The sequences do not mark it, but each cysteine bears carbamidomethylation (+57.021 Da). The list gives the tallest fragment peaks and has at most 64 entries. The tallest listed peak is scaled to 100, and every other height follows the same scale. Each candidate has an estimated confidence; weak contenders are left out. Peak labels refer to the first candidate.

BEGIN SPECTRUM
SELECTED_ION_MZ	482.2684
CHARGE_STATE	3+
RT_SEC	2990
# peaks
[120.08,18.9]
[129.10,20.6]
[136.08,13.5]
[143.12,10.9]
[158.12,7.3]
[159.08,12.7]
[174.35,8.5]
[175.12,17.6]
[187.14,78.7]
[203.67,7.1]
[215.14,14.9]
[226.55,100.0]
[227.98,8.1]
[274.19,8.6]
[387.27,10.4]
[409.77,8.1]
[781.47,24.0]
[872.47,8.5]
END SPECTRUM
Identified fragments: imm F at 120.08 | internal GT at 159.08 | y1 at 175.12 | a2 at 187.14 | b2 at 215.14 | y2 at 274.19 | y3 at 387.27 | y7 at 781.47
Interpretation: TLGTGSFGTVHLVR, probability 90%
Modified residues: none
Formula: C64H105N19O19
Explained intensity: 49%
Backbone bonds with an ion: 5 of 13
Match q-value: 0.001
From protein: cAMP-dependent protein kinase (FOMPIDRAFT_38682, S8FM88)
Stretches of unproven order: T1-L2, G3-F7, G8-H11

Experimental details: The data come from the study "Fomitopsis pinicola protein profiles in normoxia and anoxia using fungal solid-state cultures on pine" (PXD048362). The sample analysed here came from Fomitopsis pinicola. Proteins were digested with trypsin. Measured on Orbitrap Exploris 480.